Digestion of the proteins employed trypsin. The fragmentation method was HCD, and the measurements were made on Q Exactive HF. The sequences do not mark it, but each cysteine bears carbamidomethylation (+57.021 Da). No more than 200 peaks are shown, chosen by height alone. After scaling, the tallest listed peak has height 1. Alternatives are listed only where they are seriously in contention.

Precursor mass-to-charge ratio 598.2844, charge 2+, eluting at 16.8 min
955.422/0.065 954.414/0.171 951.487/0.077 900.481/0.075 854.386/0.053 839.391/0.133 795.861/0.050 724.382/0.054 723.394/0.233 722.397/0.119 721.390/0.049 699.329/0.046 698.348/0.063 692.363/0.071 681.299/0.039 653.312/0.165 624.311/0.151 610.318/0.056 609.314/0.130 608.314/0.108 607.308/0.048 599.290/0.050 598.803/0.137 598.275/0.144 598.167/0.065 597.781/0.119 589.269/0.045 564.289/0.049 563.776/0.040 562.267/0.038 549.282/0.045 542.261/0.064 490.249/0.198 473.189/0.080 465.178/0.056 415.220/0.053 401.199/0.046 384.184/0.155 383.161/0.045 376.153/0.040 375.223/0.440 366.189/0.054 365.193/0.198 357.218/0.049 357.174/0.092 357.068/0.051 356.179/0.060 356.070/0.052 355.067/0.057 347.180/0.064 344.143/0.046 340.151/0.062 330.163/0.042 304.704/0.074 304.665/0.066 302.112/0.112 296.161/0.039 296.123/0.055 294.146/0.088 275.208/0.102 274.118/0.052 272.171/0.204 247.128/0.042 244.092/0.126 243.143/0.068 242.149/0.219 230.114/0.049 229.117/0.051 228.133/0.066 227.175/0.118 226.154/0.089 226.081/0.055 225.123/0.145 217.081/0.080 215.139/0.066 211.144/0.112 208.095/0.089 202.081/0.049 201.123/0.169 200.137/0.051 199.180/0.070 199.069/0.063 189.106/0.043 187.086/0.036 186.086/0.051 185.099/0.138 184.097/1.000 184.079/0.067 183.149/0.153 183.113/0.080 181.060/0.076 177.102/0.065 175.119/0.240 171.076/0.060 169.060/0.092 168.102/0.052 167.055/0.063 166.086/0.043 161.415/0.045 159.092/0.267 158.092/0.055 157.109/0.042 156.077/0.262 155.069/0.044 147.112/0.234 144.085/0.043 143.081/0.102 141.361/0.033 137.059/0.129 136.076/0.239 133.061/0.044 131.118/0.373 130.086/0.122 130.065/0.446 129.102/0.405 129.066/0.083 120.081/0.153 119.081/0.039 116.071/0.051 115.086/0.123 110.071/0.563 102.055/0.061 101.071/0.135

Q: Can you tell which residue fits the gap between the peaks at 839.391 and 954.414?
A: Observed difference: 115.023. Matching residue: aspartate (D). Residue mass: 115.027.

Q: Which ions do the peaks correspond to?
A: 147.112 is y(1), 375.223 is y(2), 490.249 is y(3), 653.312 is y(4), 839.391 is y(5), 954.414 is y(6), 242.149 is b(2), 357.174 is b(3), 129.102 is y(1)-H2O, 130.086 is y(1)-NH3, 225.123 is b(2)-NH3, 340.151 is b(3)-NH3, 465.178 is internal DWY, 101.071 is Q immonium, 136.076 is Y immonium, 159.092 is W immonium, 955.422 is y(6) 13C

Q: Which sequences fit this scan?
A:
* IQDWYDK(succ)K 0.99

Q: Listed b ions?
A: b2 and b3.